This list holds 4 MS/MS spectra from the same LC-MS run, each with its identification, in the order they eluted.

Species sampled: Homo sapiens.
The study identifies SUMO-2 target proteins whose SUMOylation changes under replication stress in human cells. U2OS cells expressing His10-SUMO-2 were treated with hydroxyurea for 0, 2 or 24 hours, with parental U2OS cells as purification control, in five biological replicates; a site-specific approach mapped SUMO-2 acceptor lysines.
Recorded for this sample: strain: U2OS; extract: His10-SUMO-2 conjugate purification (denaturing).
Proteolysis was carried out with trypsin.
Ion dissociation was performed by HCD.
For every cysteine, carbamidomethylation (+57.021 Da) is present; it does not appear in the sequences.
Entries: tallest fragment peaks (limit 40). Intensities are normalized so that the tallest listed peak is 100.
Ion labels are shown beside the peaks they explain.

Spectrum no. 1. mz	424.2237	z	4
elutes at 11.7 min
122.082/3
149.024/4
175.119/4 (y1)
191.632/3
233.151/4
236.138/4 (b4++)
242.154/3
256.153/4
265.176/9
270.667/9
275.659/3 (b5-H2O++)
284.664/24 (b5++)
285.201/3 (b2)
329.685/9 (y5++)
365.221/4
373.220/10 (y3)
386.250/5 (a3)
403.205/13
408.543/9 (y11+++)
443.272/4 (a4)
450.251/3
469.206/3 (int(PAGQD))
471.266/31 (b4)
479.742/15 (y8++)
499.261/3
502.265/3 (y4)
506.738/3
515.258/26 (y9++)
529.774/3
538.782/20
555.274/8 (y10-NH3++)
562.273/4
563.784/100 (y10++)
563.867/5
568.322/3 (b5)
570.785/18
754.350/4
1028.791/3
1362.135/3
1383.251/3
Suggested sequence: RKEGPPAGQDREPTR
Reliability: secure
Modifications: none; Explained intensity: 67%; Protein match: Protein naked cuticle homolog 2 (NKD2, Q969F2); Measured neutral mass: 1692.866 Da

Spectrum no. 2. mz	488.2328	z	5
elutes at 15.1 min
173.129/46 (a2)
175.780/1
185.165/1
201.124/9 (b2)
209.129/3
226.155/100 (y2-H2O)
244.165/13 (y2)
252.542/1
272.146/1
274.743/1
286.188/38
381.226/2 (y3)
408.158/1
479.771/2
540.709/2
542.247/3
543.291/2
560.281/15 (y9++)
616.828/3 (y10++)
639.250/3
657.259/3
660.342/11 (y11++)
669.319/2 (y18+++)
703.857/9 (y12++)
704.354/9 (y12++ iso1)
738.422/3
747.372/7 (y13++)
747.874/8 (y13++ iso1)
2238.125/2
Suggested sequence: SLGSSHSNSSSSSLTEKDQHHPK
Reliability: probable
Modifications: none; Explained intensity: 78%; Protein match: Protein FAM76B (FAM76B, Q5HYJ3); Measured neutral mass: 2436.128 Da

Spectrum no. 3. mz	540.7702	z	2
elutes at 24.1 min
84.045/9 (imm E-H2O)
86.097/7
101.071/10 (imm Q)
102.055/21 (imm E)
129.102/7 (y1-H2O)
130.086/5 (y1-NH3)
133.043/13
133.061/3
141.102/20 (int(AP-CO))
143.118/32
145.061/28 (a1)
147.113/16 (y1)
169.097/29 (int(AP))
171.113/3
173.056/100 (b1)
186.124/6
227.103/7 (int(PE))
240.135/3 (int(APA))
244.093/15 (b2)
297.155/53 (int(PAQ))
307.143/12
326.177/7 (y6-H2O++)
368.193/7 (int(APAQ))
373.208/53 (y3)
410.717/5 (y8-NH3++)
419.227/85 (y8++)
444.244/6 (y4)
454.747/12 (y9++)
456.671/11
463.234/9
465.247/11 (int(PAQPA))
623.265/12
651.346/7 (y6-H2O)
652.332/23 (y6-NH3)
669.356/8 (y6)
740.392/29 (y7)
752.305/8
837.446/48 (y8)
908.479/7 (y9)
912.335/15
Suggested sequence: [+43.0058]-EAPAQPAPEK
Reliability: secure
Modifications: carbamylation on the N-terminus; Explained intensity: 83%; Protein match: Splicing factor 3A subunit 2 (SF3A2, Q15428); Measured neutral mass: 1079.526 Da

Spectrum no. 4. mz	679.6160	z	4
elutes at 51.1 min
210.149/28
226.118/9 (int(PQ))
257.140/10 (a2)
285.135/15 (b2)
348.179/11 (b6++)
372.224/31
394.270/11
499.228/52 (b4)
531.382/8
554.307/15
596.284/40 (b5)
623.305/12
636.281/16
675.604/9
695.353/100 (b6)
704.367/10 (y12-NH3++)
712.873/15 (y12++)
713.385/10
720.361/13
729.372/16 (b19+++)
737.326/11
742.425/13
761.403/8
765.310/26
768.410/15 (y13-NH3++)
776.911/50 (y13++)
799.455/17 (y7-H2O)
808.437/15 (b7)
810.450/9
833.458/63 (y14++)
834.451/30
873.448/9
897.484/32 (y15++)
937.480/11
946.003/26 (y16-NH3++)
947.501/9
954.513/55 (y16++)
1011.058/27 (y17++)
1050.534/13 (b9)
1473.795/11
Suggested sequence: HFVDPVLNQLQRPPQETGERLNK
Reliability: probable
Modifications: none; Explained intensity: 67%; Protein match: Probable JmjC domain-containing histone demethylation protein 2C (JMJD1C, Q15652); Measured neutral mass: 2714.435 Da